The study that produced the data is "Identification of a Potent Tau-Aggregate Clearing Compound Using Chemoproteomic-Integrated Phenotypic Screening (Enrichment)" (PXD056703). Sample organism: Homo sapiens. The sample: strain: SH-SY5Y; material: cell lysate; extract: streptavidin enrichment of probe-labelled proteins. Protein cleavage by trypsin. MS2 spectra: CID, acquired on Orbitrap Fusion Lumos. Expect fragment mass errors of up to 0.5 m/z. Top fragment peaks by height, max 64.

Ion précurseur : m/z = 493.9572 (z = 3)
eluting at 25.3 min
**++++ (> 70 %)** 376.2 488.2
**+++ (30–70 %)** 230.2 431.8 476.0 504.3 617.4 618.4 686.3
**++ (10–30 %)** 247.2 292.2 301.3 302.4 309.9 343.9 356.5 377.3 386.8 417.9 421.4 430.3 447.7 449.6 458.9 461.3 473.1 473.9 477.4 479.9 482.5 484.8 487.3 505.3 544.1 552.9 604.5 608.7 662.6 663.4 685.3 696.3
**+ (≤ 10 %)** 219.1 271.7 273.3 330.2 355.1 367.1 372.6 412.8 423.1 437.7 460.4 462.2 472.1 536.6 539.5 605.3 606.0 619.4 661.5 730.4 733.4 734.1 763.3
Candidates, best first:
  VFK(+229.16)EENQK(+229.16) - confident
PTMs: a TMT 6/10/11-plex tag on K3 and a TMT 6/10/11-plex tag on K8
Precursor error: -0.1 ppm
Matched intensity: 34%
Bond coverage: 6 of 7
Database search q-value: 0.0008
Protein: Bcl-2-associated transcription factor 1 (BCLAF1, Q9NYF8)
Protein positions: 674-681
Precursor neutral mass: 1478.850 Da
Stretches of unproven order: V1-F2
Fragment annotation:
  219.1 a2
  247.2 b2
  367.1 b4++
  376.2 y1
  377.3 y1 iso1
  431.8 b5++
  488.2 parent-H2O+++
  504.3 y2
  552.9 b7++
  604.5 b3
  617.4 y6++
  730.4 y4-NH3
  733.4 b4